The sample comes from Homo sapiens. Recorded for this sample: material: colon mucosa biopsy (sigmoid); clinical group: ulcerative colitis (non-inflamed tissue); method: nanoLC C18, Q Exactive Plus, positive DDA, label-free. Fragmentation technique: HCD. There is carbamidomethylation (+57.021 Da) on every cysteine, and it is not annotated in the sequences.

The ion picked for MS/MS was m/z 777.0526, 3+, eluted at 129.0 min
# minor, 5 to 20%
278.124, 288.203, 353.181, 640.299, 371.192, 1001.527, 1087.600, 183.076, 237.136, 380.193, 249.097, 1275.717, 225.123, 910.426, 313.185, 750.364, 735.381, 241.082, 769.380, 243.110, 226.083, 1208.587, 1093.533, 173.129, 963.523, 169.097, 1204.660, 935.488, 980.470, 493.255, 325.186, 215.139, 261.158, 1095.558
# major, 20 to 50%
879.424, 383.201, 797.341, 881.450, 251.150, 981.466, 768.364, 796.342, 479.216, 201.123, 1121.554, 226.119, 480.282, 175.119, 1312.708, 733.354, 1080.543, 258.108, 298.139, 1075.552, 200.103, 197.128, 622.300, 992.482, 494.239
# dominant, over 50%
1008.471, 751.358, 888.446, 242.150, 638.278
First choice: LHEEEIQELQAQIQEQHVQ
Chance of being right: 0.99
Alternative assignments: none close
Mods: none
Formula: C99H157N29O36
Mass error: +0.6 ppm
Explained intensity: 54%
Backbone bonds with an ion: 12 of 18
Organism: Homo sapiens
Precursor neutral mass: 2328.136 Da
Order taken from the database: L1-H2, A11-Q12, E15-Q16, H17-Q19
Annotation: {"QA internal": 200.10, "HV internal": 237.14, "IQ internal": 242.15, "b2": 251.15, "QE internal": 258.11, "LQA internal": 313.19, "EIQ-H2O internal": 353.18, "EIQ internal": 371.19, "b3": 380.19, "y3": 383.20, "y4-H2O": 493.26, "y4-NH3": 494.24, "y5-H2O": 622.30, "b5": 638.28, "y5": 640.30, "b6-H2O": 733.35, "y6-H2O": 750.36, "b6": 751.36, "y6": 768.36, "b7": 879.42, "y7": 881.45, "a8": 980.47, "y8-NH3": 992.48, "b8": 1008.47, "y9": 1080.54, "b9": 1121.55, "y10": 1208.59}